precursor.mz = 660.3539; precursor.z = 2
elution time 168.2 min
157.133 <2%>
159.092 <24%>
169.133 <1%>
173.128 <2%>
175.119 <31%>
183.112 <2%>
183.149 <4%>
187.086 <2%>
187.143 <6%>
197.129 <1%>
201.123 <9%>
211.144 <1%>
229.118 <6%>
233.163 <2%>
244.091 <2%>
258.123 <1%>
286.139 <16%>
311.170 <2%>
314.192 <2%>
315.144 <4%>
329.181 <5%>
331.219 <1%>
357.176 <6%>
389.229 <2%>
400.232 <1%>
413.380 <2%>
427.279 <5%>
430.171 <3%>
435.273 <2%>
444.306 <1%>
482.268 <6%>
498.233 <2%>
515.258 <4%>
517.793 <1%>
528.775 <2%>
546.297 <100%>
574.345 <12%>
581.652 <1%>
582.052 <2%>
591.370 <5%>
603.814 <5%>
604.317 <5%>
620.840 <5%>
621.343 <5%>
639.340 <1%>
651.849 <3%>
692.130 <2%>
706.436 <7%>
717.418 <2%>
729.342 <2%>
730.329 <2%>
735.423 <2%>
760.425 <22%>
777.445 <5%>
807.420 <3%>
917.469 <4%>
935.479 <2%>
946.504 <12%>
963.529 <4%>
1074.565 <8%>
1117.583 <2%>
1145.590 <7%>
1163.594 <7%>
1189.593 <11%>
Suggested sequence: LDGAWWFLRR
Posterior probability: 99%
Chemical formula: C64H90N18O13 | Calculated monoisotopic mass: 1318.6935 Da | Mass error: -0.2 ppm | Share of listed intensity explained: 78% | Cleavages seen: 9 of 9
Ions assigned:
175.119 y1
331.219 y2
444.306 y3
591.370 y4
777.445 y5
389.229 y5^2
963.529 y6
482.268 y6^2
546.297 y8^2
603.814 y9^2
229.118 b2
286.139 b3
357.176 b4
1145.590 b9
314.192 y2-NH3
427.279 y3-NH3
574.345 y4-NH3
760.425 y5-NH3
946.504 y6-NH3
1074.565 y8-NH3
1189.593 y9-NH3
201.123 a2
329.181 a4
244.091 int. DGA
258.123 int. AW
315.144 int. GAW
430.171 int. DGAW
159.092 imm. W
604.317 y9^2+i

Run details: The sample is from Mus musculus. Cleaved with trypsin. Acquisition instrument: Q Exactive.